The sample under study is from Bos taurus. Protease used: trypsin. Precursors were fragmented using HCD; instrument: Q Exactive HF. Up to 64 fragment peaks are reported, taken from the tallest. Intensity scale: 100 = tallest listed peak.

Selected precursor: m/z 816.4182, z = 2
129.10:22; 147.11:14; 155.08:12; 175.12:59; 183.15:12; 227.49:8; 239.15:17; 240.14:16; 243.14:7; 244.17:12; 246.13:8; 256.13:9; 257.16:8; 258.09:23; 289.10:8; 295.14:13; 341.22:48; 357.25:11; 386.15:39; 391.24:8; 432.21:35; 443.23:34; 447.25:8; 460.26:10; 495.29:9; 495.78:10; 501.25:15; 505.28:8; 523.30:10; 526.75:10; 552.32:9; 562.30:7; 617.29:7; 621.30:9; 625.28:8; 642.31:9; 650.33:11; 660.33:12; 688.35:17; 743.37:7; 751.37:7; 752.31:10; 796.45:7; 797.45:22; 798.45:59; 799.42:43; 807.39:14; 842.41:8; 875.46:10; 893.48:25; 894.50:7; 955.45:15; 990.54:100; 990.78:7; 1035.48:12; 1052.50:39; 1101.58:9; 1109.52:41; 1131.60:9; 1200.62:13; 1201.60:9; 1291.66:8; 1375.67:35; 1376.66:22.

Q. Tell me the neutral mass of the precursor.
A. Applying (m/z − 1.00728) × 2 yields 1630.822 Da.

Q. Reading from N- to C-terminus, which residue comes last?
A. Lysine (K).

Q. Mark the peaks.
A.
147.11 y1 +K
244.17 y2 +P
341.22 y3 +P
501.25 y4 +C(+57.02)
796.45 y7 +PVV
893.48 y8 +P
447.25 y8(2+)
990.54 y9 +P
495.78 y9(2+)
1375.67 y12 +PC(+57.02)Q
688.35 y12(2+)
257.16 b2 +KQ
642.31 b5 +PC(+57.02)Q
1131.60 b10
743.37 b13(2+) +C(+57.02)PP
129.10 y1-18
1101.58 y10-17
239.15 b2-18
240.14 b2-17
625.28 b5-17
386.15 int. QPC(+57.02)
391.24 int. PPPV

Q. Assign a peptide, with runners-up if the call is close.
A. KQPC(+57.02)QPPPVVC(+57.02)PPK (99%)

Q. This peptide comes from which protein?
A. Uncharacterized protein (A0ABI0NL95), residues 9 to 22; it is shared, with other genes numbering 2.

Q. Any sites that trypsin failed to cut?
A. 1 left uncut: after K1.

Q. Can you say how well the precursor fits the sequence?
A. m/z calculated: 816.4235. Resulting error: -6.4 ppm.